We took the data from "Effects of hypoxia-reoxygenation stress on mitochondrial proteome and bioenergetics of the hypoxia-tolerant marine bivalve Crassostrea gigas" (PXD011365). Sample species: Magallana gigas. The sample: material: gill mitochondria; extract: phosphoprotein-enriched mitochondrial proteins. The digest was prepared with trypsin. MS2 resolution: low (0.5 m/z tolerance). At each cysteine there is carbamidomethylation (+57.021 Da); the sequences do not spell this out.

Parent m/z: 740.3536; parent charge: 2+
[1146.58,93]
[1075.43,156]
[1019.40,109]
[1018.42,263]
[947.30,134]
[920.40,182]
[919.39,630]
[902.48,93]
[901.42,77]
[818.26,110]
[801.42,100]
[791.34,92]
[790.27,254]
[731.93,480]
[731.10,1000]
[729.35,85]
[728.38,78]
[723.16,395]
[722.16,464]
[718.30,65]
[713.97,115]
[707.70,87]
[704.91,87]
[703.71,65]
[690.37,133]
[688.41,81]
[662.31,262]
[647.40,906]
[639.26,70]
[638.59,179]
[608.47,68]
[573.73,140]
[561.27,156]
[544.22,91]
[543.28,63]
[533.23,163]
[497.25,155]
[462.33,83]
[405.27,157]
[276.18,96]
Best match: SVFQVEQEQTER [very high, 99%]
Mass error: -5.1 ppm; Share of listed intensity explained: 67%; Cleavages seen: 8 of 11; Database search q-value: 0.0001; Order not fixed by the main ion series: S1-V2, T10-R12
Identified fragments: 405.27 y3+, 462.33 b4+, 533.23 y4+, 543.28 b5-H2O+, 544.22 b5-NH3+, 561.27 b5+, 573.73 y9++, 647.40 y10++, 662.31 y5+, 690.37 b6+, 731.10 prec-H2O++, 790.27 y6+, 791.34 y6+ isotope, 801.42 b7-NH3+, 818.26 b7+, 901.42 y7-H2O+, 919.39 y7+, 920.40 y7+ isotope, 947.30 b8+, 1018.42 y8+, 1019.40 y8+ isotope, 1075.43 b9+, 1146.58 y9+